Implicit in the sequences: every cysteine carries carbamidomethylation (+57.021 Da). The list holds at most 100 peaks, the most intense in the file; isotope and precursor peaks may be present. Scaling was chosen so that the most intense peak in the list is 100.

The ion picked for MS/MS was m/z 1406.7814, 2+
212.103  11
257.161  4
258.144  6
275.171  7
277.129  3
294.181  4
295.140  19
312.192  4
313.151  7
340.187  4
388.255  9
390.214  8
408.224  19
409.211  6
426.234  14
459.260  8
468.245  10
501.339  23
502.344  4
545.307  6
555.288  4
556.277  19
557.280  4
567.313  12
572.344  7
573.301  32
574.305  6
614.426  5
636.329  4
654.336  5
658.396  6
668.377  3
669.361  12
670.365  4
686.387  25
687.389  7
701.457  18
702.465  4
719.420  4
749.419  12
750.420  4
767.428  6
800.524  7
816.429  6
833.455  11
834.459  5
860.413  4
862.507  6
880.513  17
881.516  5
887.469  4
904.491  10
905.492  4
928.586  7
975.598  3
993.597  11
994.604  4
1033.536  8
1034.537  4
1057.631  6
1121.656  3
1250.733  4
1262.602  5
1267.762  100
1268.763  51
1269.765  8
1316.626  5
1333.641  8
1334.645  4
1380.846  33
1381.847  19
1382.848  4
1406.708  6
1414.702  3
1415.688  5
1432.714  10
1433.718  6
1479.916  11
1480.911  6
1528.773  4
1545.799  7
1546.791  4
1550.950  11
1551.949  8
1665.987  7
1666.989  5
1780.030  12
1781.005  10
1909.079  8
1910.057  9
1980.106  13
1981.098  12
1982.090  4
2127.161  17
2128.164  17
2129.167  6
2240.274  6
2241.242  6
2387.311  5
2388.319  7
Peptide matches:
1. NPTLFIFAENDAVIPLEQVSILIQK (0.99)
Elemental formula: C131H210N30O38 | Intensity explained: 86% | Cleavages seen: 21 of 24 | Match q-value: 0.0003 | Protein: Carboxymethylenebutenolidase homolog (Cmbl, Q7TP52) | Residues whose order the peaks leave open: N1-P2, P15-L16, Q24-K25
Assignments: 212.10: b2, 257.16: y2-H2O, 258.14: y2-NH3, 275.17: y2, 294.18: internal PTL-H2O, 295.14: b3-H2O, 312.19: internal PTL, 313.15: b3, 340.19: internal PLE, 388.26: y3, 408.22: b4-H2O, 409.21: b4-NH3, 426.23: b4, 459.26: internal PTLF, 468.25: internal PLEQ, 501.34: y4, 502.34: y4 13C, 545.31: a5, 555.29: b5-H2O, 556.28: b5-NH3, 557.28: b5-NH3 13C, 567.31: internal PLEQV, 572.34: internal PTLFI, 573.30: b5, 574.31: b5 13C, 614.43: y5, 658.40: a6, 668.38: b6-H2O, 669.36: b6-NH3, 670.37: b6-NH3 13C, 686.39: b6, 687.39: b6 13C, 701.46: y6, 702.47: y6 13C, 800.52: y7, 816.43: b7-NH3, 833.46: b7, 834.46: b7 13C, 887.47: b8-NH3, 904.49: b8, 905.49: b8 13C, 928.59: y8, 1033.54: b9, 1034.54: b9 13C, 1057.63: y9, 1250.73: y11-NH3, 1262.60: b11, 1267.76: y11, 1268.76: y11 13C, 1269.77: y11 13C2, 1316.63: b12-NH3, 1333.64: b12, 1334.65: b12 13C, 1380.85: y12, 1381.85: y12 13C, 1382.85: y12 13C2, 1414.70: b13-H2O, 1415.69: b13-NH3, 1432.71: b13, 1433.72: b13 13C, 1479.92: y13, 1480.91: y13 13C, 1528.77: b14-NH3, 1545.80: b14, 1546.79: b14 13C, 1550.95: y14, 1551.95: y14 13C, 1665.99: y15, 1666.99: y15 13C, 1780.03: y16, 1909.08: y17, 1980.11: y18, 1981.10: y18 13C, 1982.09: y18 13C2, 2127.16: y19, 2128.16: y19 13C, 2129.17: y19 13C2, 2240.27: y20, 2387.31: y21, 2388.32: y21 13C

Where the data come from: In terms of species, the sample is from Rattus norvegicus. The sample: strain: Sprague-Dawley; material: liver; treatment: none (standard diet alone); dose: 0 mg/kg body weight; medium: standard diet; time: 12 weeks. Proteins were proteolysed with trypsin. Acquisition details: instrument Q Exactive, fragmentation HCD.